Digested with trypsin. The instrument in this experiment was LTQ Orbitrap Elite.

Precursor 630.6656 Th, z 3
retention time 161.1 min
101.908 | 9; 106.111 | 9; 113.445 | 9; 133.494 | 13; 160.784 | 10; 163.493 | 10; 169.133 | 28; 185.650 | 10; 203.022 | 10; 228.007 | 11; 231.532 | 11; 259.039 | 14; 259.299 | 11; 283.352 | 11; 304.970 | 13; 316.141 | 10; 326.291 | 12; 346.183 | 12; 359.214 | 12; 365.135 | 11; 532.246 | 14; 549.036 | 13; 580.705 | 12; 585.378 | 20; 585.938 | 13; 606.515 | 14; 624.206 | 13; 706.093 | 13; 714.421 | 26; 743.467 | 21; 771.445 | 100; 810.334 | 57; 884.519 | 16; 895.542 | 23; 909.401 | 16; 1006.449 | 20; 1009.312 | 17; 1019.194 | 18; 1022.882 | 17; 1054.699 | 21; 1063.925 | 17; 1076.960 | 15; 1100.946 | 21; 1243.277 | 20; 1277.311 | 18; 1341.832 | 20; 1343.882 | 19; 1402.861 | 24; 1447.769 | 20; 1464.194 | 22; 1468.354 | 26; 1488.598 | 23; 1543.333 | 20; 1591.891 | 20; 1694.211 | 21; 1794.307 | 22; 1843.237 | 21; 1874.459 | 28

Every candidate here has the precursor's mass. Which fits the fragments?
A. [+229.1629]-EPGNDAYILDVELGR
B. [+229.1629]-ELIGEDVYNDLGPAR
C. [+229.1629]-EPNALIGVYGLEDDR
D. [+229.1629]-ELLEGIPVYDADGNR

D
Ion matches (b and y): 1 for A, 3 for B, 1 for C and 10 for D.

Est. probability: 99%
Matched peaks:
- y3, 346.183
- b1, 359.214
- y5, 532.246
- b3, 585.378
- b4, 714.421
- b5, 771.445
- y7, 810.334
- b6, 884.519
- y8, 909.401
- y9, 1006.449